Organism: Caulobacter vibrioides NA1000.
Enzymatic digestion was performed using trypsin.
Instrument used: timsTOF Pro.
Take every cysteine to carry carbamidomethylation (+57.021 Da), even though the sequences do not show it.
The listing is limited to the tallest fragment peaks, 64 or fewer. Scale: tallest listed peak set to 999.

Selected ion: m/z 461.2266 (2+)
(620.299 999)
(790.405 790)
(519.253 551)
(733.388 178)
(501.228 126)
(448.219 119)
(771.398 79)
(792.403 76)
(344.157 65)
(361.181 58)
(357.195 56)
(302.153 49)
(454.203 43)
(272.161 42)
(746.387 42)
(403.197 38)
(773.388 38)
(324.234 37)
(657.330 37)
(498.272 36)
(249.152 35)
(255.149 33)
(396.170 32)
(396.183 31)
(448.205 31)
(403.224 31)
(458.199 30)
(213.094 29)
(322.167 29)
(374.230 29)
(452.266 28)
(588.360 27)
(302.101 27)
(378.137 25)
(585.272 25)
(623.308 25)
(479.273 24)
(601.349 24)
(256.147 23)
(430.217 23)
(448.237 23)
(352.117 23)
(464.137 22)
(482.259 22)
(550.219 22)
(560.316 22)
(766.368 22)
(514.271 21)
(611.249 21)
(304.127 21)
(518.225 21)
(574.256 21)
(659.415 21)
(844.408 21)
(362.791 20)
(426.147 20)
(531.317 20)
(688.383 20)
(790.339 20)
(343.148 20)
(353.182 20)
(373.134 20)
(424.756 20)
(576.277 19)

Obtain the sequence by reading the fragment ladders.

Precursor record: m/z 461.2266 | charge 2+ | neutral mass 920.439 Da.

Take water plus a proton (19.018) as the start and read the y series from the C-terminus:
y 361.181: +342.163 = perhaps R + W (order unknown)
y 448.219: +87.038 = S
y 519.253: +71.034 = A
y 620.299: +101.046 = T
y 733.388: +113.089 = L/I
y 790.405: +57.017 = G
From the end of the y ladder to the whole peptide (MH+): 131.04 = M

b series, read from the N-terminus, starting from a proton (1.007):
b 302.153: +301.146 = residues left unassigned
b 403.197: +101.044 = T

Result: MGLTAS{342.163}, incomplete where a mass is shown. Each L may be isoleucine.

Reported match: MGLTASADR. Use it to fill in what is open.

ADR weighs 342.165, for the gap of 342.163.
Peptide mass: 920.439 Da (calculated).

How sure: 99%
Explained peaks:
y6: 620.299
y8: 790.405
y5: 519.253
y7: 733.388
y4: 448.219
y3-NH3: 344.157
y3: 361.181
b3: 302.153
int GLT: 272.161
b4: 403.197
y8-NH3: 773.388